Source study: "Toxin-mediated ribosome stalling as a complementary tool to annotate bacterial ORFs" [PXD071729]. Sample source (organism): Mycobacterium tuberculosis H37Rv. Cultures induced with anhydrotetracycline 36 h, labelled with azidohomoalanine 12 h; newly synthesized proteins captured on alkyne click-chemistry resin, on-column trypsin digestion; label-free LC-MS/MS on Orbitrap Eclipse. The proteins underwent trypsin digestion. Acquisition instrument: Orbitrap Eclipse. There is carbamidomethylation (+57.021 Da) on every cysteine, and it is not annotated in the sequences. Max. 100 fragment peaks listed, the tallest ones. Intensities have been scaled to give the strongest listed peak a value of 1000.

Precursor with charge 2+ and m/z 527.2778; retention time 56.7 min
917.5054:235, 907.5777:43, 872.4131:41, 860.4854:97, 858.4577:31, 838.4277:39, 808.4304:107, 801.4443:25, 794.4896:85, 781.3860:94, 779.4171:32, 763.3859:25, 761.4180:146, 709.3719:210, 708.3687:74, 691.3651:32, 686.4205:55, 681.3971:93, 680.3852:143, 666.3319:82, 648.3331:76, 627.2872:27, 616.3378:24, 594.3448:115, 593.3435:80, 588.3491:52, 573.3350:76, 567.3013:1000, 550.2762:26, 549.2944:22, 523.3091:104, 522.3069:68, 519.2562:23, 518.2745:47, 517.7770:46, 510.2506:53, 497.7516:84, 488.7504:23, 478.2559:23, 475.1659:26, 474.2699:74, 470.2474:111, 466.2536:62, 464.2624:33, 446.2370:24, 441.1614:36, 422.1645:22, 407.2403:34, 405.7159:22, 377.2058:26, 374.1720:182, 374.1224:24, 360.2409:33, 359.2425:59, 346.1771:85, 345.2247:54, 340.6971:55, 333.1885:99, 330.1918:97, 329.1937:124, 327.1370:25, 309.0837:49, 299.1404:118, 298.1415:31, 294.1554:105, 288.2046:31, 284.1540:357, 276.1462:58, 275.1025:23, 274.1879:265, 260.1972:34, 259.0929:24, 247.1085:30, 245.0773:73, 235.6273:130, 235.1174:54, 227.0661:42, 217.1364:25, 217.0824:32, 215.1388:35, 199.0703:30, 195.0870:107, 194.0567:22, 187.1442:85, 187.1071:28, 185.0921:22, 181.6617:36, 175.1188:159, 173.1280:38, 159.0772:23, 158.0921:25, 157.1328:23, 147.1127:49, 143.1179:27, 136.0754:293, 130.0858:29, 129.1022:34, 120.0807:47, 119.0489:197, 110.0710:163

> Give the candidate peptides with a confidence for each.
(pyro)-QYVLPHSAR (prob. 0.99)

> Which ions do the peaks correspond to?
567.3013 (y5) | 284.1540 (y5++) | 136.0754 (Y immonium) | 374.1720 (b3) | 110.0710 (H immonium) | 175.1188 (y1) | 680.3852 (y6) | 235.6273 (y4++) | 470.2474 (y4) | 333.1885 (y3) | 346.1771 (a3) | 340.6971 (y6++) | 518.2745 (prec-H2O++) | 247.1085 (a2) | 550.2762 (y5-NH3) | 158.0921 (y1-NH3) | 275.1025 (b2) | 549.2944 (y5-H2O)
Probable second peptide in the scan: HGVITSADVR (2+), giving 195.0870 (b2) | 274.1879 (y2) | 294.1554 (b3) | 407.2403 (b4) | 648.3331 (y6) | 761.4180 (y7) | 781.3860 (b8) | 860.4854 (y8) | 917.5054 (y9)